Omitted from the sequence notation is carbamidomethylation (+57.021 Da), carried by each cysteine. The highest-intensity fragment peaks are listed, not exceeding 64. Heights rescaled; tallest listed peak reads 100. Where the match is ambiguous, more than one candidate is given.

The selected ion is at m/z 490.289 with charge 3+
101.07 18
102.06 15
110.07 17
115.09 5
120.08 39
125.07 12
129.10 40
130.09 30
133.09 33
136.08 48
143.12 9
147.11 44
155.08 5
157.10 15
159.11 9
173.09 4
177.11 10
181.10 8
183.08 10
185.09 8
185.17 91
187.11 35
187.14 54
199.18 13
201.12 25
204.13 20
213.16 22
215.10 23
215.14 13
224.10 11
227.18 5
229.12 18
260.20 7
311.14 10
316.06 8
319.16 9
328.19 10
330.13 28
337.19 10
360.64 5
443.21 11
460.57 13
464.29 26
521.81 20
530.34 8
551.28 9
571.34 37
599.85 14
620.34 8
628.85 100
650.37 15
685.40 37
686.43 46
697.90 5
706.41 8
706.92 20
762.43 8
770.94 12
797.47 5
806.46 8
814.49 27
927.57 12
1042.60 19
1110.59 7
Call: VLDVDLQGVRNIK 0.99
Modifications: none | Elemental formula: C64H113N19O20 | Calculated mass: 1467.8409 Da | Backbone bonds with an ion: 10 of 12 | Protein: Guanylate kinase (GUK1, Q16774) | Position in protein: 99-111 | Protein's organism: Homo sapiens
Ion assignments:
147.11  y1
260.20  y2
530.34  y4
686.43  y6
814.49  y7
927.57  y8
464.29  y8^2
1042.60  y9
521.81  y9^2
571.34  y10^2
628.85  y11^2
685.40  y12^2
213.16  b2
328.19  b3
129.10  y1-H2O
130.09  y1-NH3
797.47  y7-NH3
620.34  y11-NH3^2
185.17  a2
157.10  int GV
187.11  int DV-CO
201.12  int LD-CO
215.10  int DV
229.12  int LD
330.13  int DVD
443.21  int LDVD
101.07  imm. Q

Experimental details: The sample originates from Homo sapiens. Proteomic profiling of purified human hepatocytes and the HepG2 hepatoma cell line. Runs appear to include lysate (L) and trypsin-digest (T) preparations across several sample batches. Experimental condition: method: Q Exactive, LC-MS/MS. Fragmented using HCD.